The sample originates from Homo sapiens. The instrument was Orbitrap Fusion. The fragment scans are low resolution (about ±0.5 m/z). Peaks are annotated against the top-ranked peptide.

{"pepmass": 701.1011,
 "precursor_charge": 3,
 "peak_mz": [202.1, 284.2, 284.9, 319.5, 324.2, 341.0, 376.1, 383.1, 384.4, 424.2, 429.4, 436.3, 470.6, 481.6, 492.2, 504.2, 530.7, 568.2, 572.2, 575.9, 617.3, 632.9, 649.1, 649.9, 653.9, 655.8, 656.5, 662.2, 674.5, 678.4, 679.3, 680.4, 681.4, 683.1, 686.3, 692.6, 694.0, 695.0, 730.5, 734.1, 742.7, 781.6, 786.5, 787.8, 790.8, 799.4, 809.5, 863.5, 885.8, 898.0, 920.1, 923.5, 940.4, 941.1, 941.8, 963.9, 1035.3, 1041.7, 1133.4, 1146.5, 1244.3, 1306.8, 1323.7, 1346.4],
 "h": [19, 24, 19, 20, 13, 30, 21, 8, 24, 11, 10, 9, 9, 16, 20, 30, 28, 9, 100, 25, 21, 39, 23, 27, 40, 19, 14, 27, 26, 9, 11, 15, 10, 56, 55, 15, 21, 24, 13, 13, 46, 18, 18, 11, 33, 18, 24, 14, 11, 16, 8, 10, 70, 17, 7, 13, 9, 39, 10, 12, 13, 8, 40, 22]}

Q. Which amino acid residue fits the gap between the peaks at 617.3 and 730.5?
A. Observed 113.2, residue mass 113.1, matched to leucine or isoleucine (L/I).

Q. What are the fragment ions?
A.
ion	m/z
y1 +K[+229.1629]	376.1
y2 +Q	504.2
y3 +L	617.3
y4 +I	730.5
y6 +PI	940.4
y7 +T	1041.7
y10²⁺ +PAI	662.2
b7²⁺	530.7
b10²⁺ +TPI	686.3
b11²⁺ +I	742.7
b12²⁺ +L	799.4
b13²⁺ +Q	863.5
y6-NH3	923.5
b3-H3PO4	568.2
b3-H3PO4²⁺	284.9
b7-H3PO4²⁺	481.6
b8-H2O²⁺	572.2
b11-H3PO4²⁺	694.0
b12-H2O²⁺ or b12-NH3²⁺	790.8
prec-H2O³⁺	695.0

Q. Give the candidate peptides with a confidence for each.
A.
#1 [+229.1629]-RVT[+79.9663]LPAITPIILQK[+229.1629] - very strong, 98%

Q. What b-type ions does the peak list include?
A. b7, b10, b11, b12 and b13.